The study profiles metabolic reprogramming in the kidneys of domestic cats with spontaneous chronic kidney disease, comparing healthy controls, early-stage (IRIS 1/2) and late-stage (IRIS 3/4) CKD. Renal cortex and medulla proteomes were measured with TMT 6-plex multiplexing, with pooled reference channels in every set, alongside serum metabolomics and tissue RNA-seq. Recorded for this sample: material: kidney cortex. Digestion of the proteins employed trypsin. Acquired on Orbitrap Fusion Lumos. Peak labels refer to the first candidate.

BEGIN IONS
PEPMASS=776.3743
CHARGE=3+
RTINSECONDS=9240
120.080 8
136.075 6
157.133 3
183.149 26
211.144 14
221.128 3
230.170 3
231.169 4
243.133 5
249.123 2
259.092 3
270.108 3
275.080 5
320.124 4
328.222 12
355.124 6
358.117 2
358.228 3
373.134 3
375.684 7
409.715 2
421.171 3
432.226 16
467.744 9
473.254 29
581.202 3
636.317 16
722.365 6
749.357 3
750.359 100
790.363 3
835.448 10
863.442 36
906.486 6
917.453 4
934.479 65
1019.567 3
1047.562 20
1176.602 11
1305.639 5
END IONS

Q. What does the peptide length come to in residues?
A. Its length is 19 residues.

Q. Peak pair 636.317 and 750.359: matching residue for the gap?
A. Measured gap 114.042 versus residue mass 114.043: a match to asparagine (N).

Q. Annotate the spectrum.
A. imm. F = 120.080, imm. Y = 136.075, internal PI-CO = 183.149, internal PI = 211.144, internal TF-CO = 221.128, cleaved tag = 230.170, y2 = 231.169, internal IE = 243.133, internal TF = 249.123, internal EE = 259.092, internal GDP = 270.108, internal NC[Carbamidomethyl] = 275.080, internal FGD = 320.124, y3 = 328.222, internal EEN-H2O = 355.124, b2 = 358.228, internal EEN = 373.134, internal TFGD = 421.171, b3 = 473.254, b4 = 636.317, a5 = 722.365, b5 = 750.359, a6 = 835.448, b6 = 863.442, a7 = 906.486, b7-NH3 = 917.453, b7 = 934.479, a8 = 1019.567, b8 = 1047.562, b9 = 1176.602, b10 = 1305.639

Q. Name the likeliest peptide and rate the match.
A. [TMT6plex]-GADYNLAIEENC[Carbamidomethyl]TFGDPIV, near certain

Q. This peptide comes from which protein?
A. cathepsin X (CTSZ, A0ABI7WAH0), residues 340 to 358.

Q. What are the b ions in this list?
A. b2, b3, b4, b5, b6, b7, b8, b9 and b10.

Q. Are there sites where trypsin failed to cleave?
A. None.

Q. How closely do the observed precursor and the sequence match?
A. m/z calculated: 776.3736. Resulting error: +0.9 ppm.